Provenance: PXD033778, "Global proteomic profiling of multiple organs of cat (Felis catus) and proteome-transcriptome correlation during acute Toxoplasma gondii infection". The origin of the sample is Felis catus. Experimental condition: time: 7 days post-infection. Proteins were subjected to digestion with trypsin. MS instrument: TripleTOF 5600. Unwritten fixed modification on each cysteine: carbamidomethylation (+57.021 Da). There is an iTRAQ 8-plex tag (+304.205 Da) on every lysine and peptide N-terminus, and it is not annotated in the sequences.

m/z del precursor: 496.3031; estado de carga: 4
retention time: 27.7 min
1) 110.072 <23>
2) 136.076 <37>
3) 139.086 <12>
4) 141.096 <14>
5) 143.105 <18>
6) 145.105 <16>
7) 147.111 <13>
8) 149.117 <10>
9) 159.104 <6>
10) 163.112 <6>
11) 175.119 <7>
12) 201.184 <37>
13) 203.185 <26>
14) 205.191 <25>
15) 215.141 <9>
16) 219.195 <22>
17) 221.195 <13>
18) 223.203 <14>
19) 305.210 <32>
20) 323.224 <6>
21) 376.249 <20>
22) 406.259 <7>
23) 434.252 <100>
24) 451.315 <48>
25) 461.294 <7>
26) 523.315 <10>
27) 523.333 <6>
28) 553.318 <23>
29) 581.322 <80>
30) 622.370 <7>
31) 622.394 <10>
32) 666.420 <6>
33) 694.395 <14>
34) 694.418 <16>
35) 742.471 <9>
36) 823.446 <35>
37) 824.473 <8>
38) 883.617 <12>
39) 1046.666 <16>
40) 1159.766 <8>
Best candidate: EFLEIYKK
Est. probability: 90%
Elemental formula: C73[13C]21H152N19[15N]3O23 | Precursor error: -9.2 ppm | Backbone bonds with an ion: 7 of 7 | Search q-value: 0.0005 | Neutral mass: 1981.183 Da
Matched peaks:
1) 110.072 <23> "?"
2) 136.076 <37> "imm. Y"
3) 139.086 <12> "?"
4) 141.096 <14> "?"
5) 143.105 <18> "?"
6) 145.105 <16> "?"
7) 147.111 <13> "?"
8) 149.117 <10> "?"
9) 159.104 <6> "?"
10) 163.112 <6> "?"
11) 175.119 <7> "?"
12) 201.184 <37> "?"
13) 203.185 <26> "?"
14) 205.191 <25> "?"
15) 215.141 <9> "?"
16) 219.195 <22> "?"
17) 221.195 <13> "?"
18) 223.203 <14> "?"
19) 305.210 <32> "tag ion"
20) 323.224 <6> "?"
21) 376.249 <20> "?"
22) 406.259 <7> "a(1)"
23) 434.252 <100> "b(1)"
24) 451.315 <48> "y(1)"
25) 461.294 <7> "?"
26) 523.315 <10> "?"
27) 523.333 <6> "?"
28) 553.318 <23> "a(2)"
29) 581.322 <80> "b(2)"
30) 622.370 <7> "?"
31) 622.394 <10> "?"
32) 666.420 <6> "a(3)"
33) 694.395 <14> "?"
34) 694.418 <16> "b(3)"
35) 742.471 <9> "?"
36) 823.446 <35> "b(4)"
37) 824.473 <8> "?"
38) 883.617 <12> "y(2)"
39) 1046.666 <16> "y(3)"
40) 1159.766 <8> "y(4)"